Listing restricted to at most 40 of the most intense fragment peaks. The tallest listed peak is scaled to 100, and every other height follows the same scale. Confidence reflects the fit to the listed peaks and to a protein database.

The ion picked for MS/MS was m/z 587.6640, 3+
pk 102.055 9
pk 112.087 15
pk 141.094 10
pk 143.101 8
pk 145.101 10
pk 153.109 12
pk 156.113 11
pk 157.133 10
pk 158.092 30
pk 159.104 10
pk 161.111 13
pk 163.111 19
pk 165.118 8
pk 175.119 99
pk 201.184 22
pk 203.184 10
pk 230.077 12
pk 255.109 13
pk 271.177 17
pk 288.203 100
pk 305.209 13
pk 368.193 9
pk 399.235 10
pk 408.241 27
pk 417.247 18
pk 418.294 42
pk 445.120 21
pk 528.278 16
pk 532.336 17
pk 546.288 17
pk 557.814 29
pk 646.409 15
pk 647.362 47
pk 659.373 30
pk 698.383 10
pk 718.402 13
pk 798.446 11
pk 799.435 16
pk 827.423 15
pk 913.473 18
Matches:
1. (+304.21)-LNDALDRLEELR | 99%
Modifications: an iTRAQ 8-plex tag on the N-terminus | Formula: C68[13C]7H129N22[15N]O25 | Theoretical neutral mass: 1759.9735 Da | Error: -1.9 ppm | Cleavages seen: 10 of 11 | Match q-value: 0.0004 | Stretches of unproven order: L5-D6
Assigned peaks:
immonium E: 102.06
immonium R-NH3: 112.09
y1-NH3+: 158.09
y1+: 175.12
internal ND: 230.08
y2-NH3+: 271.18
y2+: 288.20
intact tag: 305.21
y3-H2O+: 399.24
y6++: 408.24
y3+: 417.25
b1+: 418.29
y4-H2O+: 528.28
b2+: 532.34
y4+: 546.29
y9++: 557.81
b3+: 647.36
y5+: 659.37
b4+: 718.40
y6-NH3+: 798.45
y7-NH3+: 913.47

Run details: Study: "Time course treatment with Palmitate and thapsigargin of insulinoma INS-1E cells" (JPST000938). The sample material stems from Rattus rattus. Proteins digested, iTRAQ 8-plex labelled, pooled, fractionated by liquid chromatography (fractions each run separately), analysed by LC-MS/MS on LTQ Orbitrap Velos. Conditions of this sample: material: INS-1E insulinoma cells; strain: INS-1E. Proteolytic enzyme: trypsin. Mass spectrometer LTQ Orbitrap Velos, fragmentation HCD.